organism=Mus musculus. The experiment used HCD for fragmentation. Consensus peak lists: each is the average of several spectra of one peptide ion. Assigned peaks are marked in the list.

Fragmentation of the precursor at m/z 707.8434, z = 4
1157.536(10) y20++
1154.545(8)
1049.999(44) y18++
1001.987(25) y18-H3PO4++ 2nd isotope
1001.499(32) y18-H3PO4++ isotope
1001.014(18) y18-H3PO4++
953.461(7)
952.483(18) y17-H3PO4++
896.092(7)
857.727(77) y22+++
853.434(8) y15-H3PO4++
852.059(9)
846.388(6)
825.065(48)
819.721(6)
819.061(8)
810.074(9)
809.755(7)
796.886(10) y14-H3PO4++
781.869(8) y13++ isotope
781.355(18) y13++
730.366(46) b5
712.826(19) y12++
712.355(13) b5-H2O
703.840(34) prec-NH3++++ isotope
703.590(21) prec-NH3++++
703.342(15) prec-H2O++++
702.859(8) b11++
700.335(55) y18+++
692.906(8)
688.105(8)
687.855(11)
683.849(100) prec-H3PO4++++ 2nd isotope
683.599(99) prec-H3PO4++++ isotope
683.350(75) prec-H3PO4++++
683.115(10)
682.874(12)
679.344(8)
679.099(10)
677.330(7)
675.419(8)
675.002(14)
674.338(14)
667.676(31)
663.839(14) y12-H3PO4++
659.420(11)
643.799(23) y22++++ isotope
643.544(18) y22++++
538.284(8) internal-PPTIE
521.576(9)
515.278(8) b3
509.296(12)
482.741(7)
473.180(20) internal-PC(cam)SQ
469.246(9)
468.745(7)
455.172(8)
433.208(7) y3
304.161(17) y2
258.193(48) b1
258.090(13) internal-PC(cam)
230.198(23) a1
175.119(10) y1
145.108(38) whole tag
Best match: (itraq4)-IPC(cam)SQPPTIEHGSINLPRSS(ph)EER
ID confidence: uncertain
Not ruled out: (itraq4)-IPC(cam)SQPPTIEHGSINLPRS(ph)SEER, outside chance; (itraq4)-IPC(cam)SQPPTIEHGS(ph)INLPRSSEER, outside chance
Too few site-determining ions to place the modification firmly.
Organism: Mus musculus